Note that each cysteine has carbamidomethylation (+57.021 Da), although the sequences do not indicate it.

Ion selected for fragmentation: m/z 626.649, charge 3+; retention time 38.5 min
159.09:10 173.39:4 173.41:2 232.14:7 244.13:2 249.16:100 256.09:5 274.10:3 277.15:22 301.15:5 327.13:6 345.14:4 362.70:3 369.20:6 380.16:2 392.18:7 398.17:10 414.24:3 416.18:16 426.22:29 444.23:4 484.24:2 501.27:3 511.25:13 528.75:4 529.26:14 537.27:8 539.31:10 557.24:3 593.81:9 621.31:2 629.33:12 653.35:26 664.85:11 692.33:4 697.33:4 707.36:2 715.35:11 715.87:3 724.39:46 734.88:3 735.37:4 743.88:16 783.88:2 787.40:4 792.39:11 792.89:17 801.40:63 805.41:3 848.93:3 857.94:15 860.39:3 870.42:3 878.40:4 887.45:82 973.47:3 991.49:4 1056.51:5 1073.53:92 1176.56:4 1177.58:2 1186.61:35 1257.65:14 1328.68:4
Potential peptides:
#1 YLDGTAALWYANIGHGR | 99%
Modifications: none
Elemental formula: C86H124N24O24
Monoisotopic mass: 1876.9220 Da
Cleavages seen: 14 of 16
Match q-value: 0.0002
Protein match: L-lysine--8-amino-7-oxononanoate transaminase (bioK2, A0A0D8FS89)
Taxon: Ferrimicrobium acidiphilum
Residues whose order the peaks leave open: G4-T5, G16-R17
What each peak is: 249.16 (a2) | 1073.53 (y9) | 887.45 (y8) | 801.40 (y15++) | 724.39 (y7) | 1186.61 (y10) | 426.22 (y4) | 653.35 (y6) | 277.15 (b2) | 792.89 (y15-NH3++) | 743.88 (y14++) | 857.94 (y16++) | 1257.65 (y11) | 629.33 (y11++) | 792.39 (y15-H2O++) | 664.85 (y12++) | 539.31 (y5) | 159.09 (W immonium) | 593.81 (y10++) | 537.27 (y9++) | 392.18 (b3) | 232.14 (y2) | 369.20 (y3) | 1056.51 (y9-NH3) | 301.15 (internal GTAA) | 256.09 (internal DGT-H2O) | 345.14 (internal DGTA) | 735.37 (y14-NH3++) | 692.33 (b7) | 991.49 (b9) | 1328.68 (y12) | 444.23 (y8++) | 528.75 (y9-NH3++) | 787.40 (b8-H2O) | 870.42 (y8-NH3) | 274.10 (internal DGT) | 362.70 (y7++) | 805.41 (b8) | 848.93 (y16-H2O++) | 734.88 (y14-H2O++) | 707.36 (y7-NH3) | 244.13 (internal TAA)

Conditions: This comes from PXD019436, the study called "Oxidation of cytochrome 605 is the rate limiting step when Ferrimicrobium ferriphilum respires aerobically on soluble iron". Sample organism: Ferrimicrobium acidiphilum DSM 19497. Conditions of this sample: run type: fraction series; strain: DSM 19497; material: cells; fraction: basic reverse phase fraction 03. Cleavage enzyme: trypsin. Instrument used: Orbitrap Fusion. Fragmentation used: HCD.